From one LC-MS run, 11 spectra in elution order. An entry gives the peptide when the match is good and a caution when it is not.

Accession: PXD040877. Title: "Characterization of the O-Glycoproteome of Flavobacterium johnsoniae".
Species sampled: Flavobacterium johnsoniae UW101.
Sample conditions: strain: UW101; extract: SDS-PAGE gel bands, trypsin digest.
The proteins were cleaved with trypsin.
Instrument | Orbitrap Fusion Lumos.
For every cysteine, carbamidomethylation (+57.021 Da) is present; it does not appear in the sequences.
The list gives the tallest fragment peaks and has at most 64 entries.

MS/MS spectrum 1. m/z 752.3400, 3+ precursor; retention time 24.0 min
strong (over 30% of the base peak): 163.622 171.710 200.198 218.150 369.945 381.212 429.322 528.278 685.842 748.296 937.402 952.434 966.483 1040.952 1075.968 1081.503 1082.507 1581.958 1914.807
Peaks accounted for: 218.15: y2, 381.21: y3, 528.28: y4, 937.40: b17^2, 966.48: y8, 1081.50: y9, 1082.51: y9 13C
Rank 1: GGTHGYDNENKDMHAVFYAK selected as M+1 [90%]
Share of listed intensity explained: 44%

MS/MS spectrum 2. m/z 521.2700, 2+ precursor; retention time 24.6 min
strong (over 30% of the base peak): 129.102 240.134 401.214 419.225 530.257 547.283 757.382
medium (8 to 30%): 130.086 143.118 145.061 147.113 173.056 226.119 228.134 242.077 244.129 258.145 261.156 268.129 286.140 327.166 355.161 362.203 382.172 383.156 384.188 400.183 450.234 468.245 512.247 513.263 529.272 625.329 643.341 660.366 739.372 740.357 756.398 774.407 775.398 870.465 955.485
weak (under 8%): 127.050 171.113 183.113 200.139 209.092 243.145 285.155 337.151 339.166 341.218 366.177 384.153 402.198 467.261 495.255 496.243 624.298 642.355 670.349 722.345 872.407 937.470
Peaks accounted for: 129.10: y1-H2O, 130.09: y1-NH3, 145.06: a2, 147.11: y1, 173.06: b2, 243.15: y2-H2O, 244.13: y2-NH3, 258.15: a3, 261.16: y2, 268.13: b3-H2O, 285.16: int GLN, 286.14: b3, 327.17: y3-NH3, 341.22: int LNL, 382.17: b4-H2O, 383.16: b4-NH3, 384.19: y4-NH3, 400.18: b4, 401.21: y4, 495.26: b5-H2O, 496.24: b5-NH3, 512.25: y5-NH3, 513.26: b5, 529.27: y5, 624.30: b6-NH3, 625.33: y6-NH3, 642.36: y6, 739.37: y7-NH3, 756.40: y7
Rank 1: DGLNLQGT(-18.01)NK [35%]; D(-18.01)GLNLQGTNK [10%]
Same sequence; the site is what is uncertain.

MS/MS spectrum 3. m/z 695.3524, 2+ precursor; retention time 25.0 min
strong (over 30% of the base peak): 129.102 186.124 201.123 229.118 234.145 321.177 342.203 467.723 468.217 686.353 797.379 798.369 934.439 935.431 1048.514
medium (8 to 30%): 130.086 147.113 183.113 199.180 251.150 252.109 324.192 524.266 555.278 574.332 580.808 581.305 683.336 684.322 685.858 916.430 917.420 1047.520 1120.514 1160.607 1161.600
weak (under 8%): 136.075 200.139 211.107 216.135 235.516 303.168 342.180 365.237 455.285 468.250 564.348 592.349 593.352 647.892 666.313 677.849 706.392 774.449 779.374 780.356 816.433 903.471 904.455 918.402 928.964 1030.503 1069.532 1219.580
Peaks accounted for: 129.10: y1-H2O, 130.09: y1-NH3, 147.11: y1, 201.12: a2, 211.11: b2-H2O, 216.14: y2-H2O, 229.12: b2, 234.15: y2, 251.15: int LH, 252.11: int HN, 303.17: y3-H2O, 321.18: y3, 324.19: b3-H2O, 342.20: b3, 455.29: b4, 468.22: y8^2, 468.25: y4, 555.28: y5, 574.33: b5-H2O, 581.31: y10^2, 592.35: b5, 666.31: y6-H2O, 684.32: y6, 686.35: precursor-H2O^2, 706.39: b6, 780.36: y7-H2O, 798.37: y7, 904.46: b8-H2O, 917.42: y8-H2O, 918.40: y8-NH3, 935.43: y8, 1030.50: y9-H2O, 1048.51: y9, 1069.53: b9, 1161.60: y10
Rank 1: EVLLHNQ(+0.98)SFSSK [55%]; EVLLHNQSFSSK selected as M+1 [30%]; EVLLHN(+0.98)QSFSSK [15%]

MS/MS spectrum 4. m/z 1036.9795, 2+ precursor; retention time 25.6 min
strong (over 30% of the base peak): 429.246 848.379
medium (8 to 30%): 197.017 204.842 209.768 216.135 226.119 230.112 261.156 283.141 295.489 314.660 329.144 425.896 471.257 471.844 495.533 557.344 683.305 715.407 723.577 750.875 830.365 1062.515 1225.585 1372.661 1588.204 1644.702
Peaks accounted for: 216.14: int SK, 261.16: y2, 283.14: int PAN, 329.14: b3, 429.25: y4, 557.34: y5, 683.31: b6-H2O, 715.41: y7, 750.88: y12^2, 830.37: b7-H2O, 848.38: b7, 1062.52: y9, 1225.59: y10, 1372.66: y11, 1644.70: b13
Rank 1: AEQEDKFYEW(+31.99)ASKPANK [85%]
Share of listed intensity explained: 72%

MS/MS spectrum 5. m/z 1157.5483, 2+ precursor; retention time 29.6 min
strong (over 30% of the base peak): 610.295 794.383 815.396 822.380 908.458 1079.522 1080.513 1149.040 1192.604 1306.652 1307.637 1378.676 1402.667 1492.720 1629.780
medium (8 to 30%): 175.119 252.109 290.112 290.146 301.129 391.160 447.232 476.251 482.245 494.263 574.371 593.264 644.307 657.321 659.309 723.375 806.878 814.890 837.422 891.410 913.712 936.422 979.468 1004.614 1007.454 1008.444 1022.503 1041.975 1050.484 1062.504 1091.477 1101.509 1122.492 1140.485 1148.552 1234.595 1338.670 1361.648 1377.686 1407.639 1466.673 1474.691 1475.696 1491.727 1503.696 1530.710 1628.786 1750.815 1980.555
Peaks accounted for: 175.12: y1, 252.11: int HN, 301.13: int YH, 447.23: y4, 593.26: y5-NH3, 610.30: y5, 723.38: y6, 794.38: a7, 806.88: y15-NH3^2, 815.40: y15^2, 822.38: b7, 837.42: y7, 908.46: y8, 936.42: b8, 979.47: a9, 1007.45: b9, 1022.50: y9, 1041.98: y19-NH3^2, 1050.48: y19^2, 1062.50: y10-NH3, 1079.52: y10, 1122.49: b10, 1148.55: precursor-H2O^2, 1149.04: precursor-NH3^2, 1192.60: y11, 1307.64: y12, 1361.65: y13-NH3, 1378.68: y13, 1474.69: y14-H2O, 1475.70: y14-NH3, 1492.72: y14, 1629.78: y15
Rank 1: LTGSYYHNAN(+0.98)LGNANIYSANR [98%]
Share of listed intensity explained: 64%

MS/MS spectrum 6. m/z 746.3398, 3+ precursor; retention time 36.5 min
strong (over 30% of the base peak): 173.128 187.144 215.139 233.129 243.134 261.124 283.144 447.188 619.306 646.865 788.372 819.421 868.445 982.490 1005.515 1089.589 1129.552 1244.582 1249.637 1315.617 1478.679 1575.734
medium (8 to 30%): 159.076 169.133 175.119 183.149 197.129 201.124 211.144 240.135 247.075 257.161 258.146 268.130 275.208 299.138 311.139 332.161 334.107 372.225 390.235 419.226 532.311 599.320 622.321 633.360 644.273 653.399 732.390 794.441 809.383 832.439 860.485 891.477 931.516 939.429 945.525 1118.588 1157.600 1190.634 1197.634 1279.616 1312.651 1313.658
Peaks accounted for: 173.13: int SI-CO, 187.14: a2, 197.13: b2-H2O, 201.12: int SI, 215.14: b2, 233.13: int PY-CO, 247.08: int MD, 261.12: int PY, 275.21: y2, 283.14: int FY-CO, 299.14: int SNP, 311.14: int FY, 332.16: int PYA, 334.11: int MDS, 372.23: y3-H2O, 390.24: y3, 447.19: int PYAD, 619.31: y5, 644.27: b6-H2O, 732.39: y6, 788.37: y13^2, 819.42: y7, 982.49: y8, 1129.55: y9, 1244.58: y10, 1315.62: y11, 1478.68: y12, 1575.73: y13
Rank 1: LTMDSNPYADFYSINDDKK [99%]
Share of listed intensity explained: 58%

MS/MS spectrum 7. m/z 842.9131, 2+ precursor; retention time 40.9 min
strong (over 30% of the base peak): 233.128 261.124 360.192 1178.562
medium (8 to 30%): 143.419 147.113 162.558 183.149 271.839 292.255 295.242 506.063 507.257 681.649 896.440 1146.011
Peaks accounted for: 147.11: y1, 233.13: a2, 261.12: b2, 360.19: b3, 507.26: b4, 896.44: y9, 1178.56: y12
Rank 1: (+26.02)-AYVFPGQGAQFTGMGK [40%]

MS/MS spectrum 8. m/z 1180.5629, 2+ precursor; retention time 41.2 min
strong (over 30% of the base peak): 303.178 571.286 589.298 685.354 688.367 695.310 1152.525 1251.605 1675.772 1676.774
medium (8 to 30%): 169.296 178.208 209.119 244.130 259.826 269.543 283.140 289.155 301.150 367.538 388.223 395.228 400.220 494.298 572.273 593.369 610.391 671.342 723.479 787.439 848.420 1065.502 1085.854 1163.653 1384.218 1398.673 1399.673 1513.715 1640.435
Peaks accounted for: 244.13: a3, 301.15: int GDK, 303.18: y2, 400.22: int VGDK, 572.27: b6, 685.35: b7, 695.31: y6, 848.42: b8, 1065.50: y9, 1152.53: y10, 1251.61: y11, 1398.67: y12, 1399.67: y12 13C, 1675.77: y14, 1676.77: y14 13C
Rank 1: N(+0.98)GVGDKIYNFVSIQEGYGDQR [80%]

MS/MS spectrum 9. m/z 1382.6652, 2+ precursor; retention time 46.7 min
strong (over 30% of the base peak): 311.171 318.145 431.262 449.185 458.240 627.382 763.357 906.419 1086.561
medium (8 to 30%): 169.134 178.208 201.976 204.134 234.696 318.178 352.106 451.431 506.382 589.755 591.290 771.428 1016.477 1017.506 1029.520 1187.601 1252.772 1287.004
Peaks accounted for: 204.13: y2, 311.17: int PVN, 318.15: b3, 318.18: y3, 431.26: y4, 449.19: b4, 458.24: int PVNF, 627.38: y6, 771.43: y8, 906.42: b8, 1086.56: y12, 1187.60: y13
Rank 1: (+26.02)-AGYMPVNFLTDNDITGGNSGSPVLNGK [40%]

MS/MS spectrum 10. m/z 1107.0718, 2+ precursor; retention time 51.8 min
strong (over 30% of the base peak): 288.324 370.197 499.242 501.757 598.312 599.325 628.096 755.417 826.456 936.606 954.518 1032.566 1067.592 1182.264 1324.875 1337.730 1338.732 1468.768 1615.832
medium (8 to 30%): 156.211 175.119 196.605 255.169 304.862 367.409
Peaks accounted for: 175.12: y1, 255.17: b2, 370.20: b3, 499.24: b4, 598.31: b5, 599.33: y6, 755.42: y8, 826.46: y9, 954.52: y10, 1067.59: y11, 1337.73: y14, 1338.73: y14 13C, 1468.77: y15, 1615.83: y16
Rank 1: (+42.01)-LVDEVFMGNVIQAGVGQAPAR [85%]
Share of listed intensity explained: 69%

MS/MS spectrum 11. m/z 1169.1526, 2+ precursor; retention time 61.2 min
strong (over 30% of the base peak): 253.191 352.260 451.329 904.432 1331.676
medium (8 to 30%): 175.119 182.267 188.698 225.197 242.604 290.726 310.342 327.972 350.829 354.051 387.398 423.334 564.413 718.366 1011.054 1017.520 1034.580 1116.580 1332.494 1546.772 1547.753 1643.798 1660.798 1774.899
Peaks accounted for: 175.12: y1, 225.20: a2, 253.19: b2, 352.26: b3, 423.33: a4, 451.33: b4, 564.41: b5, 718.37: y6, 904.43: y8, 1017.52: y9, 1116.58: y10, 1331.68: y13, 1546.77: y15, 1660.80: y16
Rank 1: (+26.02)-ILVVLLNNTGGTVLGEMNNAIR [90%]
Share of listed intensity explained: 73%